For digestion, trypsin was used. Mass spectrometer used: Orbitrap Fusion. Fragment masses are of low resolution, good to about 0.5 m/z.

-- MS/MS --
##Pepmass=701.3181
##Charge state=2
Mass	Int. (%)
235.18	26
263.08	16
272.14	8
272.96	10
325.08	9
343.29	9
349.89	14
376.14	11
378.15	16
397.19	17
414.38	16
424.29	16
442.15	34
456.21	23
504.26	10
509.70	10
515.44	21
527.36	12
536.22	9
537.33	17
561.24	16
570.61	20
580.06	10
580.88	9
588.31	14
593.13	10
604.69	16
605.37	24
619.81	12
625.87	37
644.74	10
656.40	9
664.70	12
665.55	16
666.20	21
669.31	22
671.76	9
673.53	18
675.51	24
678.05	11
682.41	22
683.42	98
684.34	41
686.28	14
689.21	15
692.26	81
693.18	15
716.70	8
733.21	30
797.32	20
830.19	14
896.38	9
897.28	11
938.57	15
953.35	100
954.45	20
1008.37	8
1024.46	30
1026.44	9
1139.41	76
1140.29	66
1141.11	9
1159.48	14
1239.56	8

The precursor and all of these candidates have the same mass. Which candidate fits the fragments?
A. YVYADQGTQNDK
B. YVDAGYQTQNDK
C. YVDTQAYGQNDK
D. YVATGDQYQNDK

Candidate B: YVDAGYQTQNDK.

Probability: 0.99
Identified fragments:
y_3: 376.14
y_4: 504.26
y_5: 605.37
y_6: 733.21
y_7: 896.38
y_8: 953.35
y_9: 1024.46
y_10: 1139.41
y_11^2: 619.81
b_2: 263.08
b_3: 378.15
b_6: 669.31
b_7: 797.32
b_9: 1026.44
y_5-NH3: 588.31
b_9-H2O: 1008.37
a_2: 235.18
prec-H2O^2: 692.26
y_8 13C: 954.45
y_10 13C: 1140.29